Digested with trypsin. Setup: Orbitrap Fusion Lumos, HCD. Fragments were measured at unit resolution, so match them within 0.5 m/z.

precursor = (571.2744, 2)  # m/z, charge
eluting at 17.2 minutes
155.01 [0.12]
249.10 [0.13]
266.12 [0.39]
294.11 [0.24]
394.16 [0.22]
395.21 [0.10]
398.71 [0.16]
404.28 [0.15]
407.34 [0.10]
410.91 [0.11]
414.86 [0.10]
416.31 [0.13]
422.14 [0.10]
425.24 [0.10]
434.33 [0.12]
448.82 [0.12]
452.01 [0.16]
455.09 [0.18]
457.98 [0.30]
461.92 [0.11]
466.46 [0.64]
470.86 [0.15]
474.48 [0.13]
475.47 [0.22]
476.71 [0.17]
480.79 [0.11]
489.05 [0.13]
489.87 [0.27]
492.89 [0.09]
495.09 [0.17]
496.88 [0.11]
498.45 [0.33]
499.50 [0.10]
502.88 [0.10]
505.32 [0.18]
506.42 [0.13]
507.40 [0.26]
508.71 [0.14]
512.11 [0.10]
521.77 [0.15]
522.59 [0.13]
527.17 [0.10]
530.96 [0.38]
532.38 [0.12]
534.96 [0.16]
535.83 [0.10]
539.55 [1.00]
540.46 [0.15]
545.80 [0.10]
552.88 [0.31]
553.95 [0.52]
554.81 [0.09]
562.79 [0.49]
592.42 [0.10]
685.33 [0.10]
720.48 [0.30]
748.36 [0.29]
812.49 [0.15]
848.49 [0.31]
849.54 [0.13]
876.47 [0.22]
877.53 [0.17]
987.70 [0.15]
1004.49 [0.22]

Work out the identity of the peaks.
* 294.11 = y2 +M(+15.99)Q
* 422.14 = y3 +Q
* 748.36 = y6 +PTQ
* 876.47 = y7 +K
* 1004.49 = y8 +Q
* 502.88 = y8++
* 266.12 = b2 +HQ
* 394.16 = b3 +K
* 592.42 = b5 +PT
* 720.48 = b6 +Q
* 848.49 = b7 +Q
* 498.45 = b8++ +M(+15.99)
* 249.10 = b2-NH3
* 849.54 = b7 isotope

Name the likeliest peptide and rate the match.
  HQKPTQQM(+15.99)Q | confident, 99%

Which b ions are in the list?
b2, b3, b5, b6, b7 and b8.

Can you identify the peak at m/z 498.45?
Identity of m/z 498.45: b8++ - the first 8 residues (HQKPTQQM), charge 2+.

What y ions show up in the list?
y2, y3, y6, y7 and y8.

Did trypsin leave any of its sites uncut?
None present.